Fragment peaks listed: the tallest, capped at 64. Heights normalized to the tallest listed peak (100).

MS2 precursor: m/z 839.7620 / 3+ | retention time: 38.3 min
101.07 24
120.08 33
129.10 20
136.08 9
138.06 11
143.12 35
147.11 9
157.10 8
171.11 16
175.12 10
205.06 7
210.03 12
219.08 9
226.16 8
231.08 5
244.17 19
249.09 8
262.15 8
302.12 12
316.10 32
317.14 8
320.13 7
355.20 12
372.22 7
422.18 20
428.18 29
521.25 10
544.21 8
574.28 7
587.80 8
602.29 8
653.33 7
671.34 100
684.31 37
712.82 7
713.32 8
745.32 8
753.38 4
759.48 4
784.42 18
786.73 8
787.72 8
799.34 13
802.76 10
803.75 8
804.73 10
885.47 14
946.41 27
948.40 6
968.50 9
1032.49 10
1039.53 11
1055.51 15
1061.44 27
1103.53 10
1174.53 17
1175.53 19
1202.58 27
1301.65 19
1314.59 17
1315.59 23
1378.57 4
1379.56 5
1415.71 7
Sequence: GVLSTTGHSTNFVIAM[Oxidation]TLPSDQPK
ID confidence: 99%
Formula: C109H177N29O37S | Precursor error: +2.4 ppm | Share of listed intensity explained: 46% | Bond coverage: 14 of 23 | Organism: Homo sapiens | Neutral mass: 2516.264 Da | Order not shown by the fragments: G1-V2, L3-H8, S9-N11, S20-D21
Ions assigned:
101.07 24 imm. Q
120.08 33 imm. F
129.10 20 a2
136.08 9 unknown
138.06 11 unknown
143.12 35 unknown
147.11 9 y1
157.10 8 b2
171.11 16 unknown
175.12 10 unknown
205.06 7 unknown
210.03 12 unknown
219.08 9 unknown
226.16 8 y2-H2O
231.08 5 unknown
244.17 19 y2
249.09 8 unknown
262.15 8 unknown
302.12 12 AM[Oxidation]T-H2O internal
316.10 32 unknown
317.14 8 unknown
320.13 7 AM[Oxidation]T internal
355.20 12 y3-NH3
372.22 7 y3
422.18 20 unknown
428.18 29 PSDQ internal
521.25 10 unknown
544.21 8 unknown
574.28 7 y5
587.80 8 unknown
602.29 8 unknown
653.33 7 y6-H2O
671.34 100 y6
684.31 37 unknown
712.82 7 unknown
713.32 8 unknown
745.32 8 unknown
753.38 4 b8
759.48 4 unknown
784.42 18 y7
786.73 8 unknown
787.72 8 unknown
799.34 13 unknown
802.76 10 unknown
803.75 8 unknown
804.73 10 unknown
885.47 14 y8
946.41 27 unknown
948.40 6 unknown
968.50 9 unknown
1032.49 10 y9
1039.53 11 y10-CH4SO
1055.51 15 b11
1061.44 27 unknown
1103.53 10 y10
1174.53 17 unknown
1175.53 19 unknown
1202.58 27 b12
1301.65 19 b13
1314.59 17 unknown
1315.59 23 unknown
1378.57 4 unknown
1379.56 5 unknown
1415.71 7 unknown

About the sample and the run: The sample derives from Homo sapiens. Proteolysis: trypsin. Fragmentation: HCD.